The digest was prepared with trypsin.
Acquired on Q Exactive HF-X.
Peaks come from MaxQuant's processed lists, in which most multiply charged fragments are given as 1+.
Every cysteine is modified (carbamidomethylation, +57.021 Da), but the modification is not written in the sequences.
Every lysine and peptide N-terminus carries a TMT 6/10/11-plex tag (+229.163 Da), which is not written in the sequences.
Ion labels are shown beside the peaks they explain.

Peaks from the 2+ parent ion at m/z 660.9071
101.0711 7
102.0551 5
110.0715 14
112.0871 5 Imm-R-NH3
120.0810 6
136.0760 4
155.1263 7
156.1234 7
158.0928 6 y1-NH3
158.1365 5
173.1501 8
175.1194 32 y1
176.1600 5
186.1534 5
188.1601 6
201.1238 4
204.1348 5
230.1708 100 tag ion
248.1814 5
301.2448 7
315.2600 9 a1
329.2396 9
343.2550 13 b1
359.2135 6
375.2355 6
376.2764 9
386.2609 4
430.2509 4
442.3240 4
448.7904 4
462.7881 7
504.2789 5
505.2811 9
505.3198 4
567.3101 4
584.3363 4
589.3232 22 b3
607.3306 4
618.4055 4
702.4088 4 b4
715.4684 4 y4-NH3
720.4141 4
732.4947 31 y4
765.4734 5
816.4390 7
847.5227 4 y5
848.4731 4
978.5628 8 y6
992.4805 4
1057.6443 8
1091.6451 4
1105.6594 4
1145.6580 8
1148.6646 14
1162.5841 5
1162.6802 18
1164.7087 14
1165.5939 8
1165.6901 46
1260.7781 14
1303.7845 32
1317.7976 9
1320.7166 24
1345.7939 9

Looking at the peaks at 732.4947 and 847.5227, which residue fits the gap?
Gap: 115.0280 | Match: aspartate (D) | Residue mass: 115.0269

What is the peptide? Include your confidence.
LMDIKSR
Confidence: secure

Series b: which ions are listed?
b1, b3 and b4.